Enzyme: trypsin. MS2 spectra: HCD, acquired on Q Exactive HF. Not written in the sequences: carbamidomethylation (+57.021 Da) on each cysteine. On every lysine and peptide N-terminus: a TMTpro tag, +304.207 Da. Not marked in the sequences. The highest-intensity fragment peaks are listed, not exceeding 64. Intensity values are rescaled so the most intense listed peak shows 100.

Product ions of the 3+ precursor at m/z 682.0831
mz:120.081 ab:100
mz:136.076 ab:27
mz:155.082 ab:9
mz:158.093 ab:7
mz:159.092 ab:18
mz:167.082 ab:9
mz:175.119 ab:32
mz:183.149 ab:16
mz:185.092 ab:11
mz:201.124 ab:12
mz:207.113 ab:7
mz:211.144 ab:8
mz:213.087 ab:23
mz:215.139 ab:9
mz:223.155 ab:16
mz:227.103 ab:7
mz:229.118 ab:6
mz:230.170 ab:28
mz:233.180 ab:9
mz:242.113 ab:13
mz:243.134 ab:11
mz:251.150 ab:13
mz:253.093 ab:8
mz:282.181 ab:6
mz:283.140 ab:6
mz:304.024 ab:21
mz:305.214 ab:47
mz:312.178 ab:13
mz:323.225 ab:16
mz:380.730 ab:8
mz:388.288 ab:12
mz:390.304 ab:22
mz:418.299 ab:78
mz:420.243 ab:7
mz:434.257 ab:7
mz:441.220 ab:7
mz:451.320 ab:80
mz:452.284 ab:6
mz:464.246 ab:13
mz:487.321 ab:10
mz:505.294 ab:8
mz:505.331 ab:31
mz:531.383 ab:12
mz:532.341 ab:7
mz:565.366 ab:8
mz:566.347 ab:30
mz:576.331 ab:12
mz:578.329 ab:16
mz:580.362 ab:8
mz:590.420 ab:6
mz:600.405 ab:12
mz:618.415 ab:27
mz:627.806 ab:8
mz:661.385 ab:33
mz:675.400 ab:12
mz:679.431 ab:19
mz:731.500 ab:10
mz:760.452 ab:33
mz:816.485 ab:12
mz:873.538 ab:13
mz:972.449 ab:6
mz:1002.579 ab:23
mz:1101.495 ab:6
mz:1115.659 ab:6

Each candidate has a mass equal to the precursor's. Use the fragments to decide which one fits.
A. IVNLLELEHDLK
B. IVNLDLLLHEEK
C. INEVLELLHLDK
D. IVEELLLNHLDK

It is C, INEVLELLHLDK. b and y ions matched: 4 for A, 3 for B, 11 for C and 5 for D.

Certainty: 0.99
Fragment ions: 305.214 intact tag | 390.304 a1 | 418.299 b1 | 451.320 y1 | 532.341 b2 | 566.347 y2 | 661.385 b3 | 679.431 y3 | 760.452 b4 | 816.485 y4 | 873.538 b5 | 1002.579 b6 | 1115.659 b7